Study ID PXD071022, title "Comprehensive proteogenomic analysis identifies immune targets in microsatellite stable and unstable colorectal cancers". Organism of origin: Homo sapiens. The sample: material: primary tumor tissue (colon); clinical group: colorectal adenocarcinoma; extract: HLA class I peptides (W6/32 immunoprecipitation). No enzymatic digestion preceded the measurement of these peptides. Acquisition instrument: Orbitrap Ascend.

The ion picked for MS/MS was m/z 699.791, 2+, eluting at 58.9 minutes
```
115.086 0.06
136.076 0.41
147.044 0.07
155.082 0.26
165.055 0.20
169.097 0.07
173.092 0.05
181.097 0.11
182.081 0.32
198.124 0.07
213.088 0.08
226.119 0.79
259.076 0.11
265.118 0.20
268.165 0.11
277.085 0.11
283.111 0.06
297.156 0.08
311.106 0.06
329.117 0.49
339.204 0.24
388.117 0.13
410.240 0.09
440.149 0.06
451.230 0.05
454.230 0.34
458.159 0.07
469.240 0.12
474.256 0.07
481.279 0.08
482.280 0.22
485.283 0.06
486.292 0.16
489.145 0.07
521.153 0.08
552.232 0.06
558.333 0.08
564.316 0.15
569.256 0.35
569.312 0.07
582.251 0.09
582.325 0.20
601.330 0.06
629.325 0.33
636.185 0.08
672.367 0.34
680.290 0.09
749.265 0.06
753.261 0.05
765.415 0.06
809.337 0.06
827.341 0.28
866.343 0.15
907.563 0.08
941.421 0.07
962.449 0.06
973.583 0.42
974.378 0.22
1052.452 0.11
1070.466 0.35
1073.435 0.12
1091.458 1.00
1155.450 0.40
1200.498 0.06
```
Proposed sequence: ATAPQLDDEEM[Oxidation]Y [99%]
Share of listed intensity explained: 60%; Neutral mass: 1397.567 Da; Order not fixed by the main ion series: A1-T2, P4-Q5, D7-E9
Peak assignments:
136.08 → imm Y
155.08 → b2-H2O+
173.09 → b2+
182.08 → y1+
226.12 → b3-H2O+
265.12 → y2-CH4SO+
297.16 → int. APQ
311.11 → y2-H2O+
329.12 → y2+
339.20 → int. PQL
410.24 → int. APQL
440.15 → y3-H2O+
451.23 → b5-H2O+
454.23 → int. PQLD
458.16 → y3+
469.24 → b5+
489.15 → int. DDEE
521.15 → int. DEEM[Oxidation]
564.32 → b6-H2O+
569.26 → int. PQLDD
582.33 → b6+
753.26 → y6-CH4SO+
866.34 → y7-CH4SO+
941.42 → b9+
1052.45 → b10-H2O+
1070.47 → b10+
1091.46 → y9-CH4SO+
1155.45 → y9+